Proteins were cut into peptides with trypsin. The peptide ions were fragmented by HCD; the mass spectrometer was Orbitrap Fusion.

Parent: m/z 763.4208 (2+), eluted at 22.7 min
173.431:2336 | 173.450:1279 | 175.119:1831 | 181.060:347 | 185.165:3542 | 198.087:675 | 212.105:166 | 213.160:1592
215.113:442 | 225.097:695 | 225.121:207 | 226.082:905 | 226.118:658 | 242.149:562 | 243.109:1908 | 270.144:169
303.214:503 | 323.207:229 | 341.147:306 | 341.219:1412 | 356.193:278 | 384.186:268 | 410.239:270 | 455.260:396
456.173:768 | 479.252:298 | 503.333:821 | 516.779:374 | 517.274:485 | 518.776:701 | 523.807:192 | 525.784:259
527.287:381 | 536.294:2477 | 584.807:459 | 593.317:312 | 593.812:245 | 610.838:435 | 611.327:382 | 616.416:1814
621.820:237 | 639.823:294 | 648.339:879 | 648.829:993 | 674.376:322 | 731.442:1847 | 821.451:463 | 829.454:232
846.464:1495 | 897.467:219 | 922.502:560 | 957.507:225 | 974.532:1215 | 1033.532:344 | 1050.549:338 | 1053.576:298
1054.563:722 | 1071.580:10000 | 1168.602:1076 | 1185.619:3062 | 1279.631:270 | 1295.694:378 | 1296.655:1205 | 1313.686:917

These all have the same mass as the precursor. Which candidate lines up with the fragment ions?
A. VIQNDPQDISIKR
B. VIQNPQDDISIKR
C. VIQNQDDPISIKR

B, sequence VIQNPQDDISIKR. b and y ions matched to peaks: 13 for A, 15 for B and 12 for C.

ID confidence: high, 99%
Matched peaks:
175.119 y1
185.165 a2
212.105 internal-NP
213.160 b2
215.113 internal-QN-CO
226.118 internal-PQ
242.149 internal-IQ
243.109 internal-QN
303.214 y2
323.207 b3-H2O
341.147 internal-PQD
341.219 b3
356.193 internal-IQN
455.260 b4
456.173 internal-PQDD
479.252 y8-NH3++
503.333 y4
527.287 y9-H2O++
536.294 y9++
584.807 y10-NH3++
593.317 y10++
616.416 y5
648.339 y11-H2O++
648.829 y11-NH3++
731.442 y6
846.464 y7
957.507 y8-NH3
974.532 y8
1053.576 y9-H2O
1054.563 y9-NH3
1071.580 y9
1168.602 y10-NH3
1185.619 y10
1296.655 y11-NH3
1313.686 y11